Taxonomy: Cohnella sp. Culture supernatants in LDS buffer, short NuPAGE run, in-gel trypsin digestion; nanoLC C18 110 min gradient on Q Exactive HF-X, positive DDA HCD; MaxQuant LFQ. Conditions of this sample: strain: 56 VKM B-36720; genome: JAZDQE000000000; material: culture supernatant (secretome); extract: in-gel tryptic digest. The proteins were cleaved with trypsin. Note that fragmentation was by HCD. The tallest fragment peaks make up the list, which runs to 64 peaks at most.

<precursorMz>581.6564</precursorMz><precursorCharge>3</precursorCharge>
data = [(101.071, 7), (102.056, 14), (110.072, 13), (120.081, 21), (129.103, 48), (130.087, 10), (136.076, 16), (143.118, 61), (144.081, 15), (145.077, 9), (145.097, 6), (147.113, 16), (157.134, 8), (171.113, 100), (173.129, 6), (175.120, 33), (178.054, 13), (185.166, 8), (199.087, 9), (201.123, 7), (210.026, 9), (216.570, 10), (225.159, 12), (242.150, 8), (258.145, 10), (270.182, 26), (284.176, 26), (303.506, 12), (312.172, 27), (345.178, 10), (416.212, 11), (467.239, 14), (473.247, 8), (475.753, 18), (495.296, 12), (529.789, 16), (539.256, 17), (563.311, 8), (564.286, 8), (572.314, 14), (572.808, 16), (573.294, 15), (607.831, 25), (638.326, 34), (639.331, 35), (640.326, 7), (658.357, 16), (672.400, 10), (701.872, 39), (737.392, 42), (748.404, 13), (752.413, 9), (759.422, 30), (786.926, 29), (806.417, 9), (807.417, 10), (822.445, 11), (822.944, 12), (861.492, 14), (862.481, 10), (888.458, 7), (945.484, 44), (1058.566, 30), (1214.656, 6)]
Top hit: VAVASTGVIGEPLKMDR (99%)
Modified residues: none | Molecular formula: C75H131N21O24S | Calculated monoisotopic mass: 1741.9397 Da | Mass error: +4.4 ppm | Share of listed intensity explained: 50% | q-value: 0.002 | Source protein: Arginine biosynthesis bifunctional protein ArgJ (argJ, A0ABT6TVY2) | Position in protein: 114-130 | Precursor neutral mass: 1741.947 Da | Order not fixed by the main ion series: G7-V8, P12-D16
Peak labels:
175.120 → y(1) +R
759.422 → y(6)
888.458 → y(7) +E
945.484 → y(8) +G
473.247 → y(8)++
1058.566 → y(9) +I
529.789 → y(9)++
1214.656 → y(11) +GV
607.831 → y(11)++
658.357 → y(12)++ +T
701.872 → y(13)++ +S
737.392 → y(14)++ +A
786.926 → y(15)++ +V
822.445 → y(16)++ +A
171.113 → b(2) +VA
270.182 → b(3) +V
143.118 → a(2)
242.150 → internal AVA
258.145 → internal VAS
345.178 → internal STGV
102.056 → immonium E
822.944 → y(16)++ 13C